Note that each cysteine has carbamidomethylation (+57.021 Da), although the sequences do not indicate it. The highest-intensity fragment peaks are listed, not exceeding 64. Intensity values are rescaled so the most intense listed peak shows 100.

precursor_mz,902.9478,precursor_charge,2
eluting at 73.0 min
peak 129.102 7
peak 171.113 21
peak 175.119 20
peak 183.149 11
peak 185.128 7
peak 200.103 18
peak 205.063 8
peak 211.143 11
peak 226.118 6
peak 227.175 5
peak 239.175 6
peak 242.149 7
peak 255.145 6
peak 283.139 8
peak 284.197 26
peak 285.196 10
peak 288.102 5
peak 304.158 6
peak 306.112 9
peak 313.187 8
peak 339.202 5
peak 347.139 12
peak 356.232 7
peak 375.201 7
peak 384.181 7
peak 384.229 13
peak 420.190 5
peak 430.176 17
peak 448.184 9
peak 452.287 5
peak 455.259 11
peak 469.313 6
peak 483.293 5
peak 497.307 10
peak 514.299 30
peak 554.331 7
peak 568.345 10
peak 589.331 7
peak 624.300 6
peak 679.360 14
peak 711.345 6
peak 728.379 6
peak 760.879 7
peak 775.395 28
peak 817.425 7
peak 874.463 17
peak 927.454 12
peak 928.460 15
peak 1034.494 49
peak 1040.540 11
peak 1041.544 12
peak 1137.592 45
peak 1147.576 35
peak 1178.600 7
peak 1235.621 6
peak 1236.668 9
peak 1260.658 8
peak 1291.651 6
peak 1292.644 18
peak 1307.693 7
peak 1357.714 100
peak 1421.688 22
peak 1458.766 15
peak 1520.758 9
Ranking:
  AAGM(ox)TPIICVGETLAER 99%
Formula: C75H129N21O26S2
Error: -2.7 ppm
Bond coverage: 12 of 16
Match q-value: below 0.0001
Protein: Triosephosphate isomerase (tpiA, Q1D8I9)
Location: 123-139
Residues whose order the peaks leave open: A1-G3, G11-E12, T13-L14
Labelled peaks: 1357.714 y12 | 1034.494 y9 | 1147.576 y10 | 775.395 y7 | 175.119 y1 | 200.103 b3 | 430.176 b5-H2O | 874.463 y8 | 1458.766 y13 | 679.360 y12++ | 347.139 b4 | 211.143 internal-PI | 183.149 internal-PI-CO | 306.112 internal-GM(ox)T | 448.184 b5 | 205.063 internal-GM(ox) | 283.139 b4-CH4SO | 1260.658 y11 | 185.128 internal-LA | 589.331 y5 | 375.201 y3 | 304.158 y2 | 420.190 a5 | 227.175 internal-II | 288.102 internal-GM(ox)T-H2O
Probably mixed in: VALVEGGHIAEFYLER/2 at m/z 901.98, with 171.113 b2 | 284.197 b3 | 927.454 y7 | 1040.540 y8 | 1291.651 y11

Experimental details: Material from Myxococcus xanthus DK 1622 was analysed. Recorded for this sample: strain: DK1622 derivative. Peptides were generated by digestion with trypsin. Instrument: Q Exactive.